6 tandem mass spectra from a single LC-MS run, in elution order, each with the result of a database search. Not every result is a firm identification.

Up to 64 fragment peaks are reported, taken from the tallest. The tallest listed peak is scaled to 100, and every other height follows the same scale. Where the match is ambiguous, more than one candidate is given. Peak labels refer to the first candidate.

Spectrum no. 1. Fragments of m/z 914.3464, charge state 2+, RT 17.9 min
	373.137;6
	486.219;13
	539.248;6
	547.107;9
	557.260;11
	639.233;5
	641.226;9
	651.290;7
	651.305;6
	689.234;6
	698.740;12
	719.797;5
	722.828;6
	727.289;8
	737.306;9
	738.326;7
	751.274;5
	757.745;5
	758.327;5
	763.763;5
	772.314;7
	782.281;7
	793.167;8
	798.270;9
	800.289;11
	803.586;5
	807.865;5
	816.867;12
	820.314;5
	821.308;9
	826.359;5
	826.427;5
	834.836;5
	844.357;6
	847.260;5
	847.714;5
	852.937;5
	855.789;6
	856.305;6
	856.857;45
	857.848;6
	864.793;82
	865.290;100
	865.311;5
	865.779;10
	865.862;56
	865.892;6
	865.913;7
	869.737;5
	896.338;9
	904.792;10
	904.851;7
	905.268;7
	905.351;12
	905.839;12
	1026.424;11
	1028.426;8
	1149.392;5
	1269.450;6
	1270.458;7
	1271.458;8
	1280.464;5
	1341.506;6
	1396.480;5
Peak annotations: 641.226 y5 | 1271.458 y11 | 757.745 y12++ | 772.314 b6 | 855.789 y14-H2O++ | 856.305 y14-NH3++ | 905.351 precursor-H2O++ | 905.839 precursor-NH3++
Candidate: VTLY[Phospho]NTDQDGSDS[Phospho]PR
Confidence in the match: 0.50
Also possible: VTLY[Phospho]NTDQDGS[Phospho]DSPR (prob. 0.20); VTLYNT[Phospho]DQDGSDS[Phospho]PR (prob. 0.05); anything else (prob. 0.25)
The peaks do not settle the modification site.

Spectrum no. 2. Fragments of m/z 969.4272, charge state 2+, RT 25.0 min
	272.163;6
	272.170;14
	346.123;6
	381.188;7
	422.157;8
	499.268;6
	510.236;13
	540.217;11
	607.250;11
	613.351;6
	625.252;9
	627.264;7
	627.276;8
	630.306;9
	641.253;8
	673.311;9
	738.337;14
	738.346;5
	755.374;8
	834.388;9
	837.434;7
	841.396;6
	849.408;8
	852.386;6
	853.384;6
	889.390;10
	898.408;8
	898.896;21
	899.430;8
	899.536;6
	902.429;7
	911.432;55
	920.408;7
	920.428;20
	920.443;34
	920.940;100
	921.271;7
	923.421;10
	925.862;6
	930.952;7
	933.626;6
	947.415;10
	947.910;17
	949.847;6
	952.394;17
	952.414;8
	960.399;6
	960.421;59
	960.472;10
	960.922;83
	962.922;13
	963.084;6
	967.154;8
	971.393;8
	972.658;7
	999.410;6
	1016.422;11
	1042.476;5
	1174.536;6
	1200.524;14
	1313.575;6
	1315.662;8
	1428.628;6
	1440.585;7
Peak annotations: 272.170 y2 | 540.217 y4 | 641.253 y5 | 1200.524 y10 | 1313.575 y11 | 1428.628 y12 | 381.188 b4 | 510.236 b5 | 625.252 b6 | 738.346 b7 | 852.386 b8 | 923.421 b9 | 849.408 y15-H3PO4++ | 889.390 y15-H2O++ | 607.250 b6-H2O | 834.388 b8-H2O | 920.443 precursor-H3PO4++ | 960.421 precursor-H2O++ | 960.922 precursor-NH3++ | 346.123 internal-TED | 853.384 b8 iso1
Candidate: AAHTEDINAC[Carbamidomethyl]TLTTS[Phospho]PR
Confidence in the match: 0.90
Also possible: AAHTEDINAC[Carbamidomethyl]TLTT[Phospho]SPR (prob. 0.05)
The peaks do not settle the modification site.
Chemical formula: C75H125N24O32PS
Error: +2.5 ppm

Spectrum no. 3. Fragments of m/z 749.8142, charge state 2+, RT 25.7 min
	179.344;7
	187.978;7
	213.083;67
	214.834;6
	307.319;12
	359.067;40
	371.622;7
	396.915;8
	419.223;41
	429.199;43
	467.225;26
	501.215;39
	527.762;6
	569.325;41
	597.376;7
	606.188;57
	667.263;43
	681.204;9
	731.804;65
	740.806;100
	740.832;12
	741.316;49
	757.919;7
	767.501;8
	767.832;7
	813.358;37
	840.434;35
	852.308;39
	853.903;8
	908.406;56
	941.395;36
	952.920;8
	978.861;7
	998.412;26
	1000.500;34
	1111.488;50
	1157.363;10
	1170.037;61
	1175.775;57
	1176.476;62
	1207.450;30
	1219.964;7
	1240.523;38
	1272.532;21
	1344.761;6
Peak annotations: 941.395 y6 | 998.412 y7 | 1111.488 y8 | 1240.523 y9 | 501.215 b4 | 740.806 precursor-H2O++ | 429.199 internal-EELG
Candidate: EEELGEY[Phospho]YMKK
Confidence in the match: 0.50
Also possible: EEELGEYY[Phospho]MKK (prob. 0.35)
The peaks do not settle the modification site.

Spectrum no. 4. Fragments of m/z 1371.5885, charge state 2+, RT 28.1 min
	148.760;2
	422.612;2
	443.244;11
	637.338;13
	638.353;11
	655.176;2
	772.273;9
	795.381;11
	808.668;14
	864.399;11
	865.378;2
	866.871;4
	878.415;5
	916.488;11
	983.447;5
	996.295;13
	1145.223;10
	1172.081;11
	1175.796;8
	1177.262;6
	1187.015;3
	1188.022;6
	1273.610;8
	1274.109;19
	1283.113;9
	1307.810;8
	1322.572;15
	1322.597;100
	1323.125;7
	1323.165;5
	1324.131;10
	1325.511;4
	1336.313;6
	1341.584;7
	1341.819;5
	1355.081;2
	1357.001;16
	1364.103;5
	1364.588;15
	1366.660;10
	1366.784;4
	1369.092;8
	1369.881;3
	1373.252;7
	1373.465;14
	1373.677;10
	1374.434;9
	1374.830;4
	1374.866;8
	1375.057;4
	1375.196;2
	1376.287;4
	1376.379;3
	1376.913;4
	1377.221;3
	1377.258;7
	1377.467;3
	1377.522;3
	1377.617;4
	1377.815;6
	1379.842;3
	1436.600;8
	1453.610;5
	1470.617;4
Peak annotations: 983.447 y9 | 1341.584 y12 | 1470.617 y13 | 637.338 b5 | 878.415 y8-H2O | 1453.610 y13-NH3 | 916.488 b8-H3PO4 | 1322.597 precursor-H3PO4++
Candidate: HIKEEPLS[Phospho]EEEPC[Carbamidomethyl]TSTAIAS[Phospho]PEK
Confidence in the match: 0.55
Also possible: anything else (prob. 0.45)

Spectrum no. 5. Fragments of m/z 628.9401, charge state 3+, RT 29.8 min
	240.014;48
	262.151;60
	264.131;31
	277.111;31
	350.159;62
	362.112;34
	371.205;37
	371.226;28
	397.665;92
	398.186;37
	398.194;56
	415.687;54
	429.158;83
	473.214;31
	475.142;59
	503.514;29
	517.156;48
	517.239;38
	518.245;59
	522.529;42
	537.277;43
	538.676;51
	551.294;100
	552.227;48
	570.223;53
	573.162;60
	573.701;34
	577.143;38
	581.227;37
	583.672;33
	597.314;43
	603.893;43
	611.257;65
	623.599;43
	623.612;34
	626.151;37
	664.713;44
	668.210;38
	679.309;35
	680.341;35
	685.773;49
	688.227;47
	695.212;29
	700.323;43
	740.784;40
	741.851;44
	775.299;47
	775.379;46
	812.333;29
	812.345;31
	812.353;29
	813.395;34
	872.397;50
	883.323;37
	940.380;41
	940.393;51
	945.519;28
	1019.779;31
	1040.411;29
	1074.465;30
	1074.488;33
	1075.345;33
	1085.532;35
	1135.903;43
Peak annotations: 537.277 y4 | 473.214 y7++ | 371.205 b3 | 812.333 b6 | 940.393 b7 | 552.227 b8++ | 551.294 b5-H2O | 397.665 b6-H2O++
Candidate: DRVPTY[Phospho]QYNMNFEK
Confidence in the match: 0.85
Also possible: anything else (prob. 0.15)
Chemical formula: C80H118N21O28PS
Error: +3.8 ppm

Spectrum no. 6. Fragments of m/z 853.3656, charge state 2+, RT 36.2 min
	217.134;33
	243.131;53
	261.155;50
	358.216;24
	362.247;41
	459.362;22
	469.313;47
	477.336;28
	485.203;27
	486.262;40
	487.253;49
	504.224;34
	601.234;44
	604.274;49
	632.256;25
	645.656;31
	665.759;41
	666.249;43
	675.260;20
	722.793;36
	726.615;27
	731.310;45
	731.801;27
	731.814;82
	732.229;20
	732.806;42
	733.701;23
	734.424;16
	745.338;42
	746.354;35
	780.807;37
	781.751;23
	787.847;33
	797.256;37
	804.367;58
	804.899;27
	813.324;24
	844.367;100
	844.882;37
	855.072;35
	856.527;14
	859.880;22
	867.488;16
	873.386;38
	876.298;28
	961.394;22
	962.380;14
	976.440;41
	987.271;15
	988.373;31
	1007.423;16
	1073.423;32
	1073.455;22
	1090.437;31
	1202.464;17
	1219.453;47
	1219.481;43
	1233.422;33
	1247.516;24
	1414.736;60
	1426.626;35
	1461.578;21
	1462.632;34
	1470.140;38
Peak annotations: 362.247 y3 | 961.394 y6 | 1090.437 y7 | 1219.481 y8 | 1461.578 y10 | 731.310 y10++ | 787.847 y11++ | 358.216 b3 | 487.253 b4 | 745.338 b6 | 988.373 b7 | 1073.423 y7-NH3 | 1202.464 y8-NH3 | 601.234 y8-H2O++ | 665.759 y9-H2O++ | 666.249 y9-NH3++ | 722.793 y10-NH3++ | 217.134 a2 | 804.367 precursor-H3PO4++ | 844.367 precursor-H2O++
Candidate: MLLEEEY[Phospho]Y[Phospho]LSKK
Confidence in the match: 0.99
Chemical formula: C71H114N14O28P2S
Error: +2.6 ppm

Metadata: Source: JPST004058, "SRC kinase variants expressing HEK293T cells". Species sampled: Homo sapiens. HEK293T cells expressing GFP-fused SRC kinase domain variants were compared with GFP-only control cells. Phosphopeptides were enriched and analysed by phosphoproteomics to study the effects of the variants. Experimental condition: strain: HEK293T; material: cell lysate; extract: TiO2 phosphopeptide enrichment. The peptides result from digestion with trypsin.